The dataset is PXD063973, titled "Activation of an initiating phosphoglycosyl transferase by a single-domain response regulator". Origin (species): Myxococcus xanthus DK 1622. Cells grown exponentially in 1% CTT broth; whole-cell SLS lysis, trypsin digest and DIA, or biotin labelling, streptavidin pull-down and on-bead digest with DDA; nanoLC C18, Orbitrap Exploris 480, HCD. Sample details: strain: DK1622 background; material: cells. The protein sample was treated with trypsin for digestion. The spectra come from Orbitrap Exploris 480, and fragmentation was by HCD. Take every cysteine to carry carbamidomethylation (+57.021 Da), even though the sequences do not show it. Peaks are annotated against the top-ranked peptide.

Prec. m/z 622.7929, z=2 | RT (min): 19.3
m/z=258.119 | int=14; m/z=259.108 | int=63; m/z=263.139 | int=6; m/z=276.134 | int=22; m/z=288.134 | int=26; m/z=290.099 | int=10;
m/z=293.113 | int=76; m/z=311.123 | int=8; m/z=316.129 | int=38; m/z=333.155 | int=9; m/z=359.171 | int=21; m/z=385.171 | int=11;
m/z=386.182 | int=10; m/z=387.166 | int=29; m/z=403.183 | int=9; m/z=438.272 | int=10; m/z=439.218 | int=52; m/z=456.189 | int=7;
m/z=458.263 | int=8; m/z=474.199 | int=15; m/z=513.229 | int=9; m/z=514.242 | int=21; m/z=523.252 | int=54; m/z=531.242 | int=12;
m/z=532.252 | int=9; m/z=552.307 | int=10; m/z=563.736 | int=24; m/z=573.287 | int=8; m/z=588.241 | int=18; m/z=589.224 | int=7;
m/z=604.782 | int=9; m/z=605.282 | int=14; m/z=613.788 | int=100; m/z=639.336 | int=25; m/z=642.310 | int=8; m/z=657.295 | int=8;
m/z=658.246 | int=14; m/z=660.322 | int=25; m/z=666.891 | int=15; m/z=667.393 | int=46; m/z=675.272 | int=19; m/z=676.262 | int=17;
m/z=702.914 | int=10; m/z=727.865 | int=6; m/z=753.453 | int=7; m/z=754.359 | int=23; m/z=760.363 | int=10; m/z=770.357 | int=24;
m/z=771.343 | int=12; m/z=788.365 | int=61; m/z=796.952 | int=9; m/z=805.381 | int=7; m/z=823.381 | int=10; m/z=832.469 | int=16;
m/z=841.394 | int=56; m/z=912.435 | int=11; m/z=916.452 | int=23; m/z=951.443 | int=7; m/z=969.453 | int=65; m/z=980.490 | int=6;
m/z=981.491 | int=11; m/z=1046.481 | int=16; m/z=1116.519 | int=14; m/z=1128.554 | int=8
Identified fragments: 311.123: y2 +EY, 439.218: y3 +K, 552.307: y4 +L, 639.336: y5 +S, 754.359: y6 +D, 841.394: y7 +S, 912.435: y8 +A, 969.453: y9 +G, 1116.519: y10 +F, 276.134: b2 +QF, 333.155: b3 +G, 532.252: b10^2, 293.113: y2-H2O, 823.381: y7-H2O, 951.443: y9-H2O, 259.108: b2-NH3, 316.129: b3-NH3, 386.182: b4-H2O, 387.166: b4-NH3, 474.199: b5-NH3, 588.241: b6-H2O, 589.224: b6-NH3, 675.272: b7-H2O, 676.262: b7-NH3, 788.365: b8-H2O, 916.452: b9-H2O, 1046.481: b10-NH3, 523.252: b10-H2O^2, 613.788: precursor-H2O^2, 290.099: int(SDS), 403.183: int(SDSL), 458.263: int(SLKE)
Candidates:
  QFGASDSLKEY (99%)
Matched intensity: 67%
Backbone bonds with an ion: 10 of 10
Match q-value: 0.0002
Protein match: Ribosome hibernation promoting factor (yfiA, Q1DDE8)
Protein positions: 9-19
Observed mass: 1243.571 Da
Specificity: one end was not made by the enzyme